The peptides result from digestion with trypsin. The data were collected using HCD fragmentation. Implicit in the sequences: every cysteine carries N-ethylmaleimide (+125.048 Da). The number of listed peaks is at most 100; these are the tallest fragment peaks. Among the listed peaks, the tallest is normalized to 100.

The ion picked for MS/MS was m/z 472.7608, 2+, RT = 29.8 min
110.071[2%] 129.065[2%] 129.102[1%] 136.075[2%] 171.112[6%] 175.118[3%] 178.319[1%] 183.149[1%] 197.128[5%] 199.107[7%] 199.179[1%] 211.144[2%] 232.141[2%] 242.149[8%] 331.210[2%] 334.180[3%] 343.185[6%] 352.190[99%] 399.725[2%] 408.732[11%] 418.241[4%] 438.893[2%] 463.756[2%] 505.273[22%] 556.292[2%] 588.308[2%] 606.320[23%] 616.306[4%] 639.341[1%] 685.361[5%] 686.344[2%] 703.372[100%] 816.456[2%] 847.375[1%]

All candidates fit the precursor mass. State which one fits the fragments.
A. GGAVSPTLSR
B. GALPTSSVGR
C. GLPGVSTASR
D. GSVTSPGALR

Answer: B
b and y ions with a match: 1 for A, 12 for B, 2 for C and 1 for D.

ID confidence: very strong
Fragment assignments:
703.372 → y7
352.190 → y7++
606.320 → y6
505.273 → y5
408.732 → y8++
242.149 → b3
199.107 → PT internal
343.185 → y7-H2O++
171.112 → PT-CO internal
685.361 → y7-H2O
418.241 → y4
175.118 → y1
816.456 → y8
129.065 → b2
399.725 → y8-H2O++
588.308 → y6-H2O
686.344 → y7-NH3
211.144 → LP internal
232.141 → y2
331.210 → y3
463.756 → precursor-H2O++
183.149 → LP-CO internal